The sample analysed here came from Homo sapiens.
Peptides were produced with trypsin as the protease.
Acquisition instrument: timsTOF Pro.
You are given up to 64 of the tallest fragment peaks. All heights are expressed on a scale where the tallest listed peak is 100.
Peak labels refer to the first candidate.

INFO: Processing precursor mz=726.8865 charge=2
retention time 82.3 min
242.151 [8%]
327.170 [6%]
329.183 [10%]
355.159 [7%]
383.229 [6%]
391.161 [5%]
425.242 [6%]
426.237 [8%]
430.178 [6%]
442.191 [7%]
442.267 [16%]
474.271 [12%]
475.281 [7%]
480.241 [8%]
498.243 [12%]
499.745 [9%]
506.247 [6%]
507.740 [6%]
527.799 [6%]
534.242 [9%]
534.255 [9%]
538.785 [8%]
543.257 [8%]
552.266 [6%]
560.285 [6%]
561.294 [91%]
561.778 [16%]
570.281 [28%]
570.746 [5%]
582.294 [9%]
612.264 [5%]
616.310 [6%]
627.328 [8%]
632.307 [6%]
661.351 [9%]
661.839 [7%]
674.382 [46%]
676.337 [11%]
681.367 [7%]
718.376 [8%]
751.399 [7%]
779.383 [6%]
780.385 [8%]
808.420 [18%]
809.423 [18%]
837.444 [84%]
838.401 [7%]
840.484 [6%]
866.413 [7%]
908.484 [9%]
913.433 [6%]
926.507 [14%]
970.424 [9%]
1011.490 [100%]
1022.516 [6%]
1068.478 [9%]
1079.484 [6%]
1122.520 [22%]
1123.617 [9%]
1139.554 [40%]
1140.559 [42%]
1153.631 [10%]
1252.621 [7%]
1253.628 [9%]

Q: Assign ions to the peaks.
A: 1011.490 -> y8; 561.294 -> y5; 837.444 -> y7; 674.382 -> y6; 1140.559 -> y9 iso1; 1139.554 -> y9; 570.281 -> y9 2+; 1122.520 -> y9-NH3; 442.267 -> b4; 474.271 -> y4; 329.183 -> y6-NH3 2+; 1253.628 -> y10 iso1; 242.151 -> internal IQ; 718.376 -> prec-NH3 2+; 1252.621 -> y10; 616.310 -> b5; 425.242 -> b4-NH3; 506.247 -> y8 2+; 779.383 -> b6

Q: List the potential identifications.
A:
  LSIQC[Propionamide]YLSALDR (0.99)

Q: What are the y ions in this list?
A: y4, y5, y6, y7, y8, y9 and y10.